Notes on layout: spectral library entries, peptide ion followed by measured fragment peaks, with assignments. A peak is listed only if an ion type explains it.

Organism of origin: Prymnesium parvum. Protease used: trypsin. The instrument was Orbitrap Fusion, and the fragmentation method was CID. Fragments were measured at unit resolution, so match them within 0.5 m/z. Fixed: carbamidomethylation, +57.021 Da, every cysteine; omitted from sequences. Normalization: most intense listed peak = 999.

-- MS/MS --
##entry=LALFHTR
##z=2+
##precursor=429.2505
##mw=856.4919
157.1(238) <a2 or y1-H2O>
158.1(331) <y1-NH3>
175.1(999) <y1>
185.1(664) <b2>
276.3(252) <y2>
298.3(274) <b3>
337.2(848) <y5²⁺>
372.7(545) <y6²⁺>
413.2(683) <y3>
414.3(101) <y3 M+1>
417.3(103) <a4>
420.2(990) <prec-H2O²⁺>
560.3(772) <y4>
561.3(240) <y4 M+1>
582.3(148) <b5>
673.4(627) <y5>
726.4(169) <y6-H2O>
Chance of being right: 0.99